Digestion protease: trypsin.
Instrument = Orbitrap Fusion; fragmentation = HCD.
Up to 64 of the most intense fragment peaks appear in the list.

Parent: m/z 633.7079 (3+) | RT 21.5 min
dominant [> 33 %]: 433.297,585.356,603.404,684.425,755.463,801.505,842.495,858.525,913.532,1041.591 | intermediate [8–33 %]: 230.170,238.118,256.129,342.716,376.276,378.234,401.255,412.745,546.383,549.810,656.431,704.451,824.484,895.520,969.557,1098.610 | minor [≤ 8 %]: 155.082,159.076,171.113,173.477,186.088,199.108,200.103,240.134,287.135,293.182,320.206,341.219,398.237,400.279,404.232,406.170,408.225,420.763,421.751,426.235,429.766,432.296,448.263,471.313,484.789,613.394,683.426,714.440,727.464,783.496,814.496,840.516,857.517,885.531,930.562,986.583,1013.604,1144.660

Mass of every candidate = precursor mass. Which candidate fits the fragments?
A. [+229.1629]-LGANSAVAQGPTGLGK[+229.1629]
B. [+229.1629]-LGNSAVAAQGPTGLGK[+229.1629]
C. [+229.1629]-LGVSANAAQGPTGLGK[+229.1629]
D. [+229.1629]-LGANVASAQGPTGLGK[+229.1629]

D, namely [+229.1629]-LGANVASAQGPTGLGK[+229.1629]. b and y ion matches: 17 for A, 15 for B, 15 for C and 20 for D.

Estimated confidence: confident, 99%
Peak annotations: 155.082 (int(GP)), 159.076 (int(AS)), 171.113 (int(VA)), 186.088 (int(AN)), 199.108 (int(PT)), 200.103 (int(AQ)), 230.170 (whole tag), 238.118 (int(GPT-H2O)), 256.129 (int(GPT)), 287.135 (int(SAQ)), 376.276 (y1), 400.279 (b2), 401.255 (y6^2), 420.763 (y7-H2O^2), 426.235 (int(PTGLG)), 429.766 (y7^2), 433.297 (y2), 471.313 (b3), 484.789 (y8-H2O^2), 546.383 (y3), 585.356 (b4), 603.404 (y4), 656.431 (a5), 684.425 (b5), 704.451 (y5), 727.464 (a6), 755.463 (b6), 783.496 (y6-H2O), 801.505 (y6), 814.496 (a7), 824.484 (b7-H2O), 840.516 (y7-H2O), 842.495 (b7), 858.525 (y7), 885.531 (a8), 895.520 (b8-H2O), 913.532 (b8), 969.557 (y8-NH3), 986.583 (y8), 1041.591 (b9), 1098.610 (b10), 1144.660 (y10)